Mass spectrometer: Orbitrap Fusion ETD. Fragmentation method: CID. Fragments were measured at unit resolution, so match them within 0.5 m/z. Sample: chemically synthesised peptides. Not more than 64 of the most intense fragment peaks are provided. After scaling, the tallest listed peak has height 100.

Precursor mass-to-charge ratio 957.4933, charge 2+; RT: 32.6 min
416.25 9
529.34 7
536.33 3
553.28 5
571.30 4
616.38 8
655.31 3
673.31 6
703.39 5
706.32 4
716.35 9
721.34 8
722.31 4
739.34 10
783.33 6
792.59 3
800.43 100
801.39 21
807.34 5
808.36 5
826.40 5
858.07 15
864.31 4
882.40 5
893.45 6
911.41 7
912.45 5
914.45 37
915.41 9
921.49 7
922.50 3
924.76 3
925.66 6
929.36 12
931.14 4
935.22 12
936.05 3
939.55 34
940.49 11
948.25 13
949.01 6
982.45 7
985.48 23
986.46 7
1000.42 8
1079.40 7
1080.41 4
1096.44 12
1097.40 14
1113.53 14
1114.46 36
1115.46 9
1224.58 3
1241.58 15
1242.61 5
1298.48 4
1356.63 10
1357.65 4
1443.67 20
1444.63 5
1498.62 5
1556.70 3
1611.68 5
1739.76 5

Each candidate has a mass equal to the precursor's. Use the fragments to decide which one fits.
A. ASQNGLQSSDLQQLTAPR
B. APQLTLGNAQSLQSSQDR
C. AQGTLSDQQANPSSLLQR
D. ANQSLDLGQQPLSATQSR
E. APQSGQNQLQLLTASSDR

Option C: AQGTLSDQQANPSSLLQR.

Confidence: 90%
Interpreted peaks:
416.25	y3
529.34	y4
616.38	y5
703.39	y6
800.43	y7
914.45	y8
985.48	y9
1113.53	y10
1241.58	y11
1356.63	y12
1443.67	y13
1556.70	y14
858.07	y16++
673.31	b7
929.36	b9
1000.42	b10
1114.46	b11
1298.48	b13
1498.62	b15
1611.68	b16
1739.76	b17
1224.58	y11-NH3
655.31	b7-H2O
783.33	b8-H2O
911.41	b9-H2O
982.45	b10-H2O
1096.44	b11-H2O
1097.40	b11-NH3
948.25	precursor-H2O++
915.41	y8 13C
986.46	y9 13C
1115.46	b11 13C
1242.61	y11 13C
1444.63	y13 13C